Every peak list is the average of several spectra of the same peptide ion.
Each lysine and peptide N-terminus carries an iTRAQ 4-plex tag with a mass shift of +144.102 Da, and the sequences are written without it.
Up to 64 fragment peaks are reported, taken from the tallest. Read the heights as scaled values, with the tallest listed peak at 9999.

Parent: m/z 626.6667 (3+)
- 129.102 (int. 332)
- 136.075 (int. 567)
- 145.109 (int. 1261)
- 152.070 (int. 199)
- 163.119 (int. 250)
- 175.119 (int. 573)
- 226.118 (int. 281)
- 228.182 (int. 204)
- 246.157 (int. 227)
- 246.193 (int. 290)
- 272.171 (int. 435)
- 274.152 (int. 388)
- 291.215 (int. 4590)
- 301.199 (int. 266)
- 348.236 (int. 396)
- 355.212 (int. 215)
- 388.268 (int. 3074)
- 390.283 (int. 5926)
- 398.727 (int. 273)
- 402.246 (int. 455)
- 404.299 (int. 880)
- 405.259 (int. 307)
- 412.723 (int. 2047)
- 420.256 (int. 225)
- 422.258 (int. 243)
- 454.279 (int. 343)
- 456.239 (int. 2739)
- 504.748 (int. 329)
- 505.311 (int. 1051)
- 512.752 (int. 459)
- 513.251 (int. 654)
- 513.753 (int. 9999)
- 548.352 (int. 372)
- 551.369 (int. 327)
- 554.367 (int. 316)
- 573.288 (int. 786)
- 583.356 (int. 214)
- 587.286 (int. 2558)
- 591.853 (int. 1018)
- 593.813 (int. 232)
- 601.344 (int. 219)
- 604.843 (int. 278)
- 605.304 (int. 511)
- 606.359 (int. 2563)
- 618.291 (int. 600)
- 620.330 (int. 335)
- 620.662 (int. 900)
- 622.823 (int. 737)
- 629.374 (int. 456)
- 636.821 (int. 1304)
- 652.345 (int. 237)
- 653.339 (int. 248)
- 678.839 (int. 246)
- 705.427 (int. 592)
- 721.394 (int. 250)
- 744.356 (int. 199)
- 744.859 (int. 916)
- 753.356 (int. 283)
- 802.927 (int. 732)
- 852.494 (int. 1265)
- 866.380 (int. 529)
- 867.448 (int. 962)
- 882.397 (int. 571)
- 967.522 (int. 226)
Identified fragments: 291.215 = y1, 390.283 = y2, 505.311 = y3, 606.359 = y4, 705.427 = y5, 852.494 = y6, 967.522 = y7, 721.394 = y10 2+, 802.927 = y11 2+, 274.152 = b1, 398.727 = b4 2+, 456.239 = b5 2+, 513.753 = b6 2+, 587.286 = b7 2+, 636.821 = b8 2+, 744.859 = b10 2+, 504.748 = b6-H2O 2+, 246.157 = a1, 620.662 = precursor-H2O 3+, 136.075 = Y immonium, 145.109 = tag ion
Suggested sequence: EYSKDDFVTDVK [99%]
Modifications: only the fixed ones; Matched intensity: 64%; Protein: DNA-(apurinic or apyrimidinic site) endonuclease (APE1, O97240); Position in protein: 191-202; Species: Plasmodium falciparum; Residues the ladder does not order: S3-K4

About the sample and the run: In terms of species, the sample is from Plasmodium falciparum. Acquired with HCD fragmentation.